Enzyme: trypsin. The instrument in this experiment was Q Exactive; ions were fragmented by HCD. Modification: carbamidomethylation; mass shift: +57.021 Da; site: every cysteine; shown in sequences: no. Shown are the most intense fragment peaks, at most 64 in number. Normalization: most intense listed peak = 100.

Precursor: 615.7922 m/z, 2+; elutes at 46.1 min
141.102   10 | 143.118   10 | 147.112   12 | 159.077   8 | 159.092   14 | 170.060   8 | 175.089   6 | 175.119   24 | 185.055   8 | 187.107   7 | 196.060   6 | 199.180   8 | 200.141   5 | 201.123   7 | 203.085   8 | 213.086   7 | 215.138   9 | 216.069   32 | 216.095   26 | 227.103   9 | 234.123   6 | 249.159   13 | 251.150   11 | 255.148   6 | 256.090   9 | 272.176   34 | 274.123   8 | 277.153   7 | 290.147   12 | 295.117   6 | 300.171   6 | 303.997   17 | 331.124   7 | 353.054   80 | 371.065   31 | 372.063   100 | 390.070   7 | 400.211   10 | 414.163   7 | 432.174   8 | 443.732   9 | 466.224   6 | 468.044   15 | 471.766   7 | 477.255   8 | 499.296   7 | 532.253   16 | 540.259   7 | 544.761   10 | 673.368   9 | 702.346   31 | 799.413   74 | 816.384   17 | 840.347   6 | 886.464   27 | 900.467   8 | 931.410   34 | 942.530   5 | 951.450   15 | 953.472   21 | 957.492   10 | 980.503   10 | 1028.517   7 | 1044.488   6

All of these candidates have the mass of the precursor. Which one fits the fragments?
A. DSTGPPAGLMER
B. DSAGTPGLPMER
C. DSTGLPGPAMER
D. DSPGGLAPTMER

Candidate B.

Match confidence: 0.99
Peak assignments:
  175.119 y(1)
  532.253 y(4)
  799.413 y(7)
  400.211 y(7)++
  900.467 y(8)
  957.492 y(9)
  1028.517 y(10)
  331.124 b(4)
  432.174 b(5)
  185.055 b(2)-H2O
  256.090 b(3)-H2O
  414.163 b(5)-H2O